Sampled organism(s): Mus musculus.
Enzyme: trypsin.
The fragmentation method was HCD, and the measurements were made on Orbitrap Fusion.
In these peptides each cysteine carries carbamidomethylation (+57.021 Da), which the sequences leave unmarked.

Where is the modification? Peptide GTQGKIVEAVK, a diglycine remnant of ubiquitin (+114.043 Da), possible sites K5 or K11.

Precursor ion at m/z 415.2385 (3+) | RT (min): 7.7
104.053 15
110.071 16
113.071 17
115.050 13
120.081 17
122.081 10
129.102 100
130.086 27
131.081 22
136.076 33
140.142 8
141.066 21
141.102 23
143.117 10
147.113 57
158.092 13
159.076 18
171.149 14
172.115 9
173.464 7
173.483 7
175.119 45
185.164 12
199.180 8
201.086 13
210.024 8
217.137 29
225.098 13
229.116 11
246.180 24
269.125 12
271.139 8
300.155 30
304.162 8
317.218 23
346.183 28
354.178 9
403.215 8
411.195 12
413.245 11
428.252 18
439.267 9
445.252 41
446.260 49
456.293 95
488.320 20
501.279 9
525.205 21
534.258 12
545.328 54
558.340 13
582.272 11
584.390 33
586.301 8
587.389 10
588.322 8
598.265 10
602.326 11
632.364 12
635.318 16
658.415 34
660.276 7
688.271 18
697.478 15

Modification site K5, peptide GTQGK(+114.04)IVEAVK. y1 at 147.113, y4 at 446.260 and y5 at 545.328 can be explained by K5 but not by K11.

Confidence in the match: 99%
Fragment matches:
129.102	y1-H2O
147.113	y1
545.328	y5
446.260	y4
658.415	y6
300.155	internal VEA
130.086	y1-NH3
246.180	y2
317.218	y3
131.081	a2
141.066	b2-H2O
159.076	b2
428.252	y4-H2O
269.125	b3-H2O
Probable co-eluting peptide: SHGQDYLVGNR [z=3] - y1 175.119, b2 225.098, y3 346.183, y4 445.252, b5 525.205, b6 688.271